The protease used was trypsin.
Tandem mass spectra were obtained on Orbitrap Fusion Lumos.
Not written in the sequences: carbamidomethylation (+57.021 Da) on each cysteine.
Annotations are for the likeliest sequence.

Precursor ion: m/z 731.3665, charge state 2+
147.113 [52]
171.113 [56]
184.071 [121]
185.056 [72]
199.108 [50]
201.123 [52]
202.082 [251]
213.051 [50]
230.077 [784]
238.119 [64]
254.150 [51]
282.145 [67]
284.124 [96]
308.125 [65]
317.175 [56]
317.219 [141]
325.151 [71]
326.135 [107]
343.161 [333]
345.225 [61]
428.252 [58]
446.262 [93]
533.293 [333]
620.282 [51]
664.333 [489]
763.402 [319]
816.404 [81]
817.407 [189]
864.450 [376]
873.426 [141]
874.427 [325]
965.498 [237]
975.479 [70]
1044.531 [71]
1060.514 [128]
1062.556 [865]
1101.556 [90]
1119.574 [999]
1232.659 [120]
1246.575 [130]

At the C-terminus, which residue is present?
Lysine [K].

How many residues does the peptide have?
Number of residues: 14.

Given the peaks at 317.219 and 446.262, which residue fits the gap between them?
Peak-to-peak difference 129.043; matches glutamate (E), residue mass 129.043.

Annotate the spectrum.
y1+ 147.11
y3+ 317.22
y4+ 446.26
y5+ 533.29
y6+ 664.33
y7+ 763.40
y8+ 864.45
y9+ 965.50
y10+ 1062.56
y11+ 1119.57
y12+ 1232.66
b2+ 230.08
b3+ 343.16
y4-H2O+ 428.25
y10-H2O+ 1044.53
y11-H2O+ 1101.56
b2-NH3+ 213.05
b3-H2O+ 325.15
b3-NH3+ 326.14
a2+ 202.08
internal LG 171.11
internal PT 199.11
internal TV 201.12

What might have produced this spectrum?
NDLGPTTVMSEGLK [high]
Likely interfering peptide: LTGEWGPVCDVAR (2+, m/z 730.35): y3+ 345.23, y5+ 620.28, y7+ 816.40, y8+ 873.43